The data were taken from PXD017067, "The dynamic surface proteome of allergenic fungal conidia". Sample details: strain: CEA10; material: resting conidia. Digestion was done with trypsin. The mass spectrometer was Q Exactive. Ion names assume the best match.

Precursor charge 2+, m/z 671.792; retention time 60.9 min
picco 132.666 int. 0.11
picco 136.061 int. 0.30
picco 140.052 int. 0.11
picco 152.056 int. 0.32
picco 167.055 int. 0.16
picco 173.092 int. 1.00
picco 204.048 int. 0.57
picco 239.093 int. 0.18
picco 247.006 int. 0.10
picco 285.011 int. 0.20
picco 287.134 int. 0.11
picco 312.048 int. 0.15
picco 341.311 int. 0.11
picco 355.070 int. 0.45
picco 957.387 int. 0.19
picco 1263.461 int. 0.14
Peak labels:
173.092 y2
287.134 y3
957.387 b9
Best candidate: KPDDDEEGAVNPG
Certainty: 0.85
Modifications: none; Monoisotopic mass: 1341.5685 Da; Source protein: Transformer-SR ribonucleoprotein, putative (AFUA_7G05260, Q4WGJ6); Protein positions: 54-66; Observed mass: 1341.569 Da; Peptide ends: one end was not made by the enzyme; Order not fixed by the main ion series: K1-A9, P12-G13